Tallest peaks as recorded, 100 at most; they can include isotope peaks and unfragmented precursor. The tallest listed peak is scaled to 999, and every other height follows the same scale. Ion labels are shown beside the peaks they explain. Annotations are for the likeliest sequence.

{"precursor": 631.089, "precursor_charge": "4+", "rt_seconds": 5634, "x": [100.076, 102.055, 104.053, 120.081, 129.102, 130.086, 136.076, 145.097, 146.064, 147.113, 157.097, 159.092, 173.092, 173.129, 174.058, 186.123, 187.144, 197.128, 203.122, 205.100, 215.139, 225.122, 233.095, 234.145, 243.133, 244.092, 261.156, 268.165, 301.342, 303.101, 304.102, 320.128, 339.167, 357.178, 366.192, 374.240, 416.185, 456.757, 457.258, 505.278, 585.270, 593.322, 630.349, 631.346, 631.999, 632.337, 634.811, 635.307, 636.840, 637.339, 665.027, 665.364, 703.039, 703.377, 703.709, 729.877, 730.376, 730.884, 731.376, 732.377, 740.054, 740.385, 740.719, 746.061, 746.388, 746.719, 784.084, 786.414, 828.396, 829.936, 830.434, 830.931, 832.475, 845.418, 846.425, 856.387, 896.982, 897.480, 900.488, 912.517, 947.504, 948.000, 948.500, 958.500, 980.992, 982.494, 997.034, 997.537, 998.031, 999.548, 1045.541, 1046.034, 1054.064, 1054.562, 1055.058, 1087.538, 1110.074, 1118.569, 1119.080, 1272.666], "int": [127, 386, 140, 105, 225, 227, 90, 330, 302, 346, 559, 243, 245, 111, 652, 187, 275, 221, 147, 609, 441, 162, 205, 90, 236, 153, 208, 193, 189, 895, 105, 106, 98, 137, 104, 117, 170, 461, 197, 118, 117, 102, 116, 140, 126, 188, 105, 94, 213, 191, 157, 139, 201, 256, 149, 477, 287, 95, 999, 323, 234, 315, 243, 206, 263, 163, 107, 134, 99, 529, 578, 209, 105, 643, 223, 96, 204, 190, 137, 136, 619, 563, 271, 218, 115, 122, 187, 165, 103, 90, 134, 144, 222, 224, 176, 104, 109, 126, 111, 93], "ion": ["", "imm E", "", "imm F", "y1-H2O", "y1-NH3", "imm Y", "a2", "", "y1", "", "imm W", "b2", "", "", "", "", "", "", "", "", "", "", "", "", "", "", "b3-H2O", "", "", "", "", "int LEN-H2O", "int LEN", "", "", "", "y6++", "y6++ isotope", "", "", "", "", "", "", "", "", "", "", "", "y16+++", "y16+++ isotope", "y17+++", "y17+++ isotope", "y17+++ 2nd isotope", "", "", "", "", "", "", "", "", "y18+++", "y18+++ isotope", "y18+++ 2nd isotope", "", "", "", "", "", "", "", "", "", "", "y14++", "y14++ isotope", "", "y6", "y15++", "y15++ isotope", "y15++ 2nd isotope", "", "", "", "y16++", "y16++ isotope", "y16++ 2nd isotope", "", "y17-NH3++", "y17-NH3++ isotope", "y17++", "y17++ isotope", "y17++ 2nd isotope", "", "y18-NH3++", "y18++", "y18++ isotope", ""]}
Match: ATLENVTNLRPVGEDFRWYLK
Estimated probability: 0.90
Alternative assignments: none in contention
PTMs: none
Elemental formula: C115H177N31O33
Calculated mass: 2520.3125 Da
Cleavages seen: 8 of 20
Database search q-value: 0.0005
Source protein: CXXC motif containing zinc binding protein (Czib, Q8BHG2)
Precursor neutral mass: 2520.327 Da
Probable co-eluting peptide: TMSLWSWVNRPGELSK [z=3] - b2 233.095, y2 234.145, b3 320.128, y6 630.349, y8 900.488, y11 1272.666

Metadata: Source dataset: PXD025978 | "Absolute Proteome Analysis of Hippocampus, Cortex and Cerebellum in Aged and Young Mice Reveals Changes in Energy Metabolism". Source species: Mus musculus. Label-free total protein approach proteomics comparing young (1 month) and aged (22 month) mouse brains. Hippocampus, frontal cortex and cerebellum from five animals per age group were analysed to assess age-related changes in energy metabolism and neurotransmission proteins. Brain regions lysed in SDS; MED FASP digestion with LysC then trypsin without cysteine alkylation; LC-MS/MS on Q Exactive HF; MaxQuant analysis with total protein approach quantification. The sample: strain: C57BL/10J; extract: SDS lysate, MED FASP LysC and trypsin digest. Protease for the digest: trypsin. MS2 spectra: HCD, acquired on Q Exactive HF.